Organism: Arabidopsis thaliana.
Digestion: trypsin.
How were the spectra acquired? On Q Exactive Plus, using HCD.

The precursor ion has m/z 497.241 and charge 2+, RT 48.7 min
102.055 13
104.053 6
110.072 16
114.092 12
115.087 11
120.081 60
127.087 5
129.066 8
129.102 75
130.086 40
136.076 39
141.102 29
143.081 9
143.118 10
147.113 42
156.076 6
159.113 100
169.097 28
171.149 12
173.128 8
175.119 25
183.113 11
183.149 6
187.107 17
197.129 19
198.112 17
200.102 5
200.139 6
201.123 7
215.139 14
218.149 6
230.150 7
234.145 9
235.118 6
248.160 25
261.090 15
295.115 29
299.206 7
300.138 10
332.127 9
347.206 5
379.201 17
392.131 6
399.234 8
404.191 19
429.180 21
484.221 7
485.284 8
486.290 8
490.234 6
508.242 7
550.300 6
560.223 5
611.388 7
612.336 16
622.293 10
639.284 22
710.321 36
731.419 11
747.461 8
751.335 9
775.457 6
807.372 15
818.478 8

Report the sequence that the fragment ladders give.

The precursor appears at m/z 497.241 with charge 2+; its neutral mass is 992.467 Da.

Beginning at water plus a proton (19.018), read the y ions from the C-terminus:
y1 147.113: +128.095 = K
y2 248.160: +101.047 = T
y3 379.201: +131.041 = M
y4 508.242: +129.041 = E
y5 639.284: +131.042 = M
y6 710.321: +71.037 = A
y7 807.372: +97.051 = P
End of the y ladder to MH+: 186.10 = a gap that could be S + V

Result: <gap 186.10>PAMEMTK, incomplete where a mass is shown.

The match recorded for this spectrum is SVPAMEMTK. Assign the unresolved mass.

SV weighs 186.100, for the gap of 186.10.
Total: 992.467 Da calculated, 992.467 Da from the precursor.

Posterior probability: 99%
Assigned peaks:
* 102.06 = imm. E
* 104.05 = imm. M
* 129.10 = y1-H2O
* 130.09 = y1-NH3
* 147.11 = y1
* 159.11 = a2
* 169.10 = b2-H2O
* 187.11 = b2
* 230.15 = y2-H2O
* 248.16 = y2
* 300.14 = int PAM
* 332.13 = int AME
* 379.20 = y3
* 392.13 = int MEM
* 404.19 = y7^2+
* 429.18 = int PAME
* 490.23 = y4-H2O
* 508.24 = y4
* 560.22 = int PAMEM
* 639.28 = y5
* 710.32 = y6
* 807.37 = y7